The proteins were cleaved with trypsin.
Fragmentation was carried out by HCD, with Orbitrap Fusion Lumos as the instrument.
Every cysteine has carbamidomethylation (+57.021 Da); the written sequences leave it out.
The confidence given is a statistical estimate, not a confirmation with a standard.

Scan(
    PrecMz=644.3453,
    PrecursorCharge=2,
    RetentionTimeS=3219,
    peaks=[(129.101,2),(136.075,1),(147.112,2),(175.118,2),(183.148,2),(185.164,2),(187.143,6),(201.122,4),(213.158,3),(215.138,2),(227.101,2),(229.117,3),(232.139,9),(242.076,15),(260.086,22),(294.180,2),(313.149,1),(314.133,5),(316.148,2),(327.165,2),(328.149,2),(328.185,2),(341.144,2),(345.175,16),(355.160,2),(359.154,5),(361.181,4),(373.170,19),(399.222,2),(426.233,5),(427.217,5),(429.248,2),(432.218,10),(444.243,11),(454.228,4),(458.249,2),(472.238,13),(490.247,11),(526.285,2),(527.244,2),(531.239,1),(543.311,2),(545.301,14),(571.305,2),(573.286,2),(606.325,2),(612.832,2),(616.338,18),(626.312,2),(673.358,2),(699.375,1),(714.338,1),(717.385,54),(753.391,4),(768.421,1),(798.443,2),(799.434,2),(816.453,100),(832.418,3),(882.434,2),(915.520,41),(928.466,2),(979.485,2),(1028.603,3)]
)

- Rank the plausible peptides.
  GSDLVVTAIAEGR [secure, 99%]

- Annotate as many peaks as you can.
  m/z 175.12: y1
m/z 185.16: internal LV-CO
m/z 201.12: internal VT
m/z 213.16: internal LV
m/z 229.12: internal DL
m/z 232.14: y2
m/z 242.08: b3-H2O
m/z 260.09: b3
m/z 316.15: internal SDL
m/z 328.19: internal DLV
m/z 345.18: a4
m/z 355.16: b4-H2O
m/z 361.18: y3
m/z 373.17: b4
m/z 432.22: y4
m/z 444.24: a5
m/z 454.23: b5-H2O
m/z 472.24: b5
m/z 543.31: a6
m/z 545.30: y5
m/z 571.31: b6
m/z 616.34: y6
m/z 699.38: y7-H2O
m/z 717.39: y7
m/z 798.44: y8-H2O
m/z 816.45: y8
m/z 915.52: y9
m/z 1028.60: y10

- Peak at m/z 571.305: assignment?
  Ion: b6. m/z: 571.305. Corresponds to the first 6 residues (GSDLVV), charge 1+.

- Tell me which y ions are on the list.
  y1, y2, y3, y4, y5, y6, y7, y8, y9 and y10.

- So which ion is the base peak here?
  m/z: 816.453 | Ion: y8 | Description: the last 8 residues (VTAIAEGR), charge 1+

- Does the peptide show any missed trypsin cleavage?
  No missed cleavages.